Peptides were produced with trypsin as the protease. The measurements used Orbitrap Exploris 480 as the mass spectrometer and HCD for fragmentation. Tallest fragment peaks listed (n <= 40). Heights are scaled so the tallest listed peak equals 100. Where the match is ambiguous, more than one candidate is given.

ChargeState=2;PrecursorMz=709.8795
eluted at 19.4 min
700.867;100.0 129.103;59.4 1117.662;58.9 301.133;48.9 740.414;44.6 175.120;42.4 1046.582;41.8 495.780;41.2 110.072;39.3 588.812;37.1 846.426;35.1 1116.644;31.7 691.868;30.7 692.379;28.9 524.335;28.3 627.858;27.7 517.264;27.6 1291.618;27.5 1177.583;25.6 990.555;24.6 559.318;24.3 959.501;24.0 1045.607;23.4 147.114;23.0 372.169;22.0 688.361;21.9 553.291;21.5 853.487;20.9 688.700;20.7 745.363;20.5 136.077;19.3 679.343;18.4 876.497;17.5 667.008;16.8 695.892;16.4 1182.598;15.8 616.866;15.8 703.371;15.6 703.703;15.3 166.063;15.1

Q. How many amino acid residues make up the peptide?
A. 12 residues in total.

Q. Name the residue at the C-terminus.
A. R, arginine.

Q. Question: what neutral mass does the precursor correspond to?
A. 1417.744 Da = 2 × (m/z − 1.00728).

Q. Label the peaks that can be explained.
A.
| m/z | ion |
|---|---|
| 175.120 | y1 |
| 524.335 | y4 |
| 740.414 | y6 |
| 853.487 | y7 |
| 990.555 | y8 |
| 495.780 | y8 2+ |
| 553.291 | y9 2+ |
| 588.812 | y10 2+ |
| 679.343 | b6 |
| 700.867 | parent-H2O 2+ |
| 110.072 | imm H |

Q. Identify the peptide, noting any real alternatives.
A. ELADHLTDHVLR
Assignment confidence: 99%
Also possible: none found

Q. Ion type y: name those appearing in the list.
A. y1, y4, y6, y7, y8, y9 and y10.